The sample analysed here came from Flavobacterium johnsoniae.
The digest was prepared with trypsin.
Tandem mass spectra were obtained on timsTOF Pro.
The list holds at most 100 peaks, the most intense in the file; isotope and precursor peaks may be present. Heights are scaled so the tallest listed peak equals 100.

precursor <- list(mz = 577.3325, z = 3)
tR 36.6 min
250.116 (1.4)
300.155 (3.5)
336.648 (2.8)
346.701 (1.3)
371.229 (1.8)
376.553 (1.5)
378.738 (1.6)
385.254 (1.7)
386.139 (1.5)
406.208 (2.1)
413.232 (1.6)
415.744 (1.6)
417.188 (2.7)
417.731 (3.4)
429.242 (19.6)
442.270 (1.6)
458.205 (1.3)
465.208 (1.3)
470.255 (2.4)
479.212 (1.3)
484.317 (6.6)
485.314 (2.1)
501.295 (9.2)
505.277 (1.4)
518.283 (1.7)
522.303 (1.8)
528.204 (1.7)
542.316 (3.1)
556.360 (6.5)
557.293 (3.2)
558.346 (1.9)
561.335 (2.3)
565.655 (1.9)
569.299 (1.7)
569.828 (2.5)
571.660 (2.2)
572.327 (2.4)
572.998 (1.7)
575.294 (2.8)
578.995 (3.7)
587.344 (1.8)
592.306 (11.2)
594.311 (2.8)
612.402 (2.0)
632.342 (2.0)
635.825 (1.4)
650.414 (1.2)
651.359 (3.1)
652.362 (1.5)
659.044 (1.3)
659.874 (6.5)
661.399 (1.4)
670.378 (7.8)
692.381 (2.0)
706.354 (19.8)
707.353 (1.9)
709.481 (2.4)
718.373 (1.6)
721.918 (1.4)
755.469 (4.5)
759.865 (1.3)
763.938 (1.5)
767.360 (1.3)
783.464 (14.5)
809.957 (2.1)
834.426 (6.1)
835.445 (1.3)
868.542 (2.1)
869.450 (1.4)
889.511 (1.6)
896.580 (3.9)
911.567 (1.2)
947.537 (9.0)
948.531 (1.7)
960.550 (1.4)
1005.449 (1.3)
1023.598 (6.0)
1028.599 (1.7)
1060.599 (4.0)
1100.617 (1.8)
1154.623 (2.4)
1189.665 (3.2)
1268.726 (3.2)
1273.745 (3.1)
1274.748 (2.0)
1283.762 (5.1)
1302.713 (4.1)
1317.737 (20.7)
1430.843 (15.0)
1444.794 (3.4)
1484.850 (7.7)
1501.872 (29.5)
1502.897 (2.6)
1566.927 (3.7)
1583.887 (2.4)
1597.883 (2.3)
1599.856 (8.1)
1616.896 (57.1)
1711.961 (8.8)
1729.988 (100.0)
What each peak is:
429.242,y4
592.306,y5 +Y
706.354,y6 +N
417.731,y7++ +K
947.537,y8 +L
1060.599,y9 +I
1189.665,y10 +E
1317.737,y11 +K
1430.843,y12 +I
1501.872,y13 +A
501.295,y13+++
1616.896,y14 +D
300.155,b3 +LDA
413.232,b4 +I
670.378,b6 +KE
783.464,b7 +I
1583.887,b14
522.303,y9-NH3++
1484.850,y13-NH3
1599.856,y14-NH3
561.335,b10-NH3++
755.469,a7
571.660,p-NH3+++
1729.988,p
371.229,internal-IKE
406.208,internal-KNY
707.353,y6 isotope
Best candidate: LDAIKEILKNYPNAK
How sure: 0.99
Modified residues: none
Monoisotopic mass: 1728.9774 Da
Share of listed intensity explained: 67%
Backbone bonds with an ion: 12 of 14
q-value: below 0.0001
Precursor neutral mass: 1728.976 Da